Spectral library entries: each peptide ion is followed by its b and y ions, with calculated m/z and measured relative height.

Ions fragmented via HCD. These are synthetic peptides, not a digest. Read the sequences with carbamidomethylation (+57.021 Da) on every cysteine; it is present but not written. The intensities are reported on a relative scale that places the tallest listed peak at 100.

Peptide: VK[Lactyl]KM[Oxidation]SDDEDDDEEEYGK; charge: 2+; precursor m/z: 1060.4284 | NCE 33
BEGIN PEAKS
[147.113 8] <y1>
[204.134 32] <y2>
[367.198 100] <y3>
[496.240 42] <y4>
[625.283 21] <y5>
END PEAKS

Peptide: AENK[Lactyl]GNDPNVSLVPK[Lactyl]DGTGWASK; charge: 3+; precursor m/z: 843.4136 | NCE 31
BEGIN PEAKS
[147.113 26] <y1>
[201.087 16] <b2>
[234.145 7] <y2>
[305.182 9] <y3>
[315.130 5] <b3>
[401.172 2] <b7²⁺>
[506.720 3] <b9²⁺>
[511.251 4] <y9²⁺>
[515.246 15] <b4>
[548.283 7] <y5>
[556.254 17] <b10²⁺>
[559.777 24] <y10²⁺>
[599.770 10] <b11²⁺>
[609.312 5] <y11²⁺>
[649.330 1] <y6>
[709.370 6] <y13²⁺>
[758.904 7] <y14²⁺>
[801.337 16] <b7>
[821.379 12] <y8>
[921.965 5] <y17²⁺>
[940.455 3] <b17²⁺>
[1012.433 28] <b9>
[1019.490 2] <b19²⁺>
[1021.495 5] <y9>
[1107.556 7] <y20²⁺>
[1111.501 3] <b10>
[1118.548 100] <y10>
[1198.533 7] <b11>
[1217.616 10] <y11>
[1311.618 2] <b12>
[1330.700 9] <y12>
[1417.732 2] <y13>
END PEAKS

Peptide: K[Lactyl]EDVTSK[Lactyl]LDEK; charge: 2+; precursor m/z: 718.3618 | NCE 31
BEGIN PEAKS
[147.113 67] <y1>
[276.155 34] <y2>
[330.166 92] <b2>
[391.182 58] <y3>
[445.193 98] <b3>
[496.269 16] <y8²⁺>
[504.266 35] <y4>
[704.383 29] <y5>
[791.415 51] <y6>
[892.462 87] <y7>
[932.457 3] <b7>
[991.531 17] <y8>
[1106.558 100] <y9>
[1160.568 6] <b9>
[1235.600 60] <y10>
END PEAKS

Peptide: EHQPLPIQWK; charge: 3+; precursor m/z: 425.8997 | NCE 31
BEGIN PEAKS
[147.113 9] <y1>
[198.087 1] <b3²⁺>
[246.614 7] <b4²⁺>
[267.109 23] <b2>
[333.192 9] <y2>
[336.197 10] <y5²⁺>
[351.682 1] <b6²⁺>
[395.167 55] <b3>
[441.266 1] <y7²⁺>
[461.251 8] <y3>
[492.220 11] <b4>
[505.295 1] <y8²⁺>
[574.335 9] <y4>
[605.304 7] <b5>
[671.388 100] <y5>
[784.472 1] <y6>
END PEAKS

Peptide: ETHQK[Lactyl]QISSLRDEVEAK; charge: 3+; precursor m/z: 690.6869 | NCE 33
BEGIN PEAKS
[147.113 66] <y1>
[218.150 100] <y2>
[231.098 3] <b2>
[347.193 8] <y3>
[368.156 18] <b3>
[446.261 5] <y4>
[496.215 14] <b4>
[523.777 4] <y9²⁺>
[567.293 10] <y10²⁺>
[575.304 7] <y5>
[623.836 8] <y11²⁺>
[687.865 11] <y12²⁺>
[690.330 17] <y6>
[690.865 9] <b11²⁺>
[696.331 11] <b5>
[748.379 11] <b12²⁺>
[787.923 40] <y13²⁺>
[812.900 23] <b13²⁺>
[824.390 14] <b6>
[851.952 34] <y14²⁺>
[862.434 28] <b14²⁺>
[920.482 17] <y15²⁺>
[926.955 31] <b15²⁺>
[937.474 6] <b7>
[962.474 8] <b16²⁺>
[1024.506 2] <b8>
[1046.548 6] <y9>
[1111.538 6] <b9>
[1133.580 14] <y10>
[1246.664 11] <y11>
[1374.722 6] <y12>
[1574.838 2] <y13>
END PEAKS

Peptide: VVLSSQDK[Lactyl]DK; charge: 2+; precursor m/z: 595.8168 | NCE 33
BEGIN PEAKS
[147.113 11] <y1>
[199.144 55] <b2>
[262.140 4] <y2>
[312.228 4] <b3>
[353.174 1] <y5²⁺>
[396.690 1] <y6²⁺>
[399.260 1] <b4>
[440.206 2] <y7²⁺>
[462.256 14] <y3>
[496.748 2] <y8²⁺>
[577.283 14] <y4>
[705.341 28] <y5>
[729.378 2] <b7>
[792.373 34] <y6>
[879.405 79] <y7>
[929.494 1] <b8>
[992.490 100] <y8>
[1091.558 9] <y9>
END PEAKS

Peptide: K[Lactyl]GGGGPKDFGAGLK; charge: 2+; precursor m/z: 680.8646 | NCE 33
BEGIN PEAKS
[147.113 100] <y1>
[258.145 13] <b2>
[260.197 23] <y2>
[315.166 10] <b3>
[317.218 92] <y3>
[372.188 11] <b4>
[429.209 21] <b5>
[495.274 12] <y10²⁺>
[526.262 13] <b6>
[989.541 60] <y10>
[1046.563 32] <y11>
END PEAKS

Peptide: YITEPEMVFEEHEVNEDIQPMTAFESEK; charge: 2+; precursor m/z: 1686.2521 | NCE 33
BEGIN PEAKS
[277.155 27] <b2>
[363.187 30] <y3>
[378.202 22] <b3>
[492.230 31] <y4>
[639.298 25] <y5>
[710.336 33] <y6>
[811.383 26] <y7>
[1039.476 100] <y9>
END PEAKS

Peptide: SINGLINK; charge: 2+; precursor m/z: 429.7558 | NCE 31
BEGIN PEAKS
[147.113 32] <y1>
[201.123 43] <b2>
[244.166 2] <y4²⁺>
[261.156 42] <y2>
[315.166 5] <b3>
[329.698 1] <y6²⁺>
[374.240 20] <y3>
[386.240 1] <y7²⁺>
[485.272 2] <b5>
[487.324 3] <y4>
[544.345 37] <y5>
[658.388 100] <y6>
[771.472 2] <y7>
END PEAKS

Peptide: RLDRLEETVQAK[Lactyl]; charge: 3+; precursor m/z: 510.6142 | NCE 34
BEGIN PEAKS
[110.071 6] <y1²⁺>
[219.134 63] <y1>
[271.164 1] <b4²⁺>
[290.171 31] <y2>
[327.706 1] <b5²⁺>
[385.219 8] <b3>
[392.227 9] <b6²⁺>
[418.230 1] <y3>
[456.749 12] <b7²⁺>
[507.272 37] <b8²⁺>
[541.320 1] <b4>
[556.807 35] <b9²⁺>
[620.836 100] <b10²⁺>
[656.354 37] <b11²⁺>
[783.447 1] <b6>
[1013.537 1] <b8>
[1112.606 3] <b9>
END PEAKS

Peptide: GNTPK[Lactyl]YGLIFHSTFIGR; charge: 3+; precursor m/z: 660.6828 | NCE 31
BEGIN PEAKS
[172.072 100] <b2>
[175.119 81] <y1>
[232.140 14] <y2>
[273.119 30] <b3>
[340.690 1] <y6²⁺>
[345.224 23] <y3>
[367.179 5] <b6²⁺>
[370.172 6] <b4>
[409.219 35] <y7²⁺>
[482.754 9] <y8²⁺>
[492.293 6] <y4>
[508.774 1] <b9²⁺>
[539.296 9] <y9²⁺>
[593.341 21] <y5>
[624.348 22] <y11²⁺>
[680.373 58] <y6>
[705.880 36] <y12²⁺>
[733.352 2] <b6>
[790.373 2] <b7>
[805.938 19] <y13²⁺>
[817.432 48] <y7>
[854.464 69] <y14²⁺>
[903.465 1] <b16²⁺>
[904.988 8] <y15²⁺>
[964.500 31] <y8>
[1016.541 1] <b9>
[1077.584 17] <y9>
[1163.609 1] <b10>
[1190.668 1] <y10>
[1247.690 15] <y11>
[1410.753 15] <y12>
[1610.869 1] <y13>
[1707.922 1] <y14>
END PEAKS

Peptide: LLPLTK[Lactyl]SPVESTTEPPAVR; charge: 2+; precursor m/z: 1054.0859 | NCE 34
BEGIN PEAKS
[175.119 27] <y1>
[227.175 8] <b2>
[324.228 6] <b3>
[345.224 5] <y3>
[442.277 5] <y4>
[539.330 100] <y5>
[769.420 8] <y7>
[870.468 4] <y8>
[957.500 19] <y9>
[1086.543 15] <y10>
[1185.611 5] <y11>
[1282.664 89] <y12>
[1369.696 49] <y13>
[1569.812 19] <y14>
[1670.859 14] <y15>
[1880.996 8] <y17>
END PEAKS

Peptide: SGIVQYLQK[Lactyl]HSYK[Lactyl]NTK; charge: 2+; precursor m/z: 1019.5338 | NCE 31
BEGIN PEAKS
[147.113 35] <y1>
[248.160 29] <y2>
[258.145 100] <b3>
[357.213 46] <b4>
[362.203 34] <y3>
[485.272 38] <b5>
[545.301 7] <b9²⁺>
[562.320 42] <y4>
[648.335 47] <b6>
[657.346 6] <b11²⁺>
[695.870 16] <y10²⁺>
[725.383 32] <y5>
[761.419 12] <b7>
[777.402 20] <y11²⁺>
[812.415 45] <y6>
[838.936 3] <b13²⁺>
[841.431 34] <y12²⁺>
[889.478 6] <b8>
[890.965 30] <y13²⁺>
[946.481 7] <b15²⁺>
[947.507 7] <y14²⁺>
[949.474 66] <y7>
[1089.594 11] <b9>
[1149.590 43] <y8>
[1226.653 16] <b10>
[1277.648 36] <y9>
[1313.685 9] <b11>
[1390.733 34] <y10>
[1476.748 6] <b12>
[1553.796 27] <y11>
[1676.864 2] <b13>
[1681.854 14] <y12>
[1780.923 1] <y13>
[1790.907 3] <b14>
[1891.955 2] <b15>
END PEAKS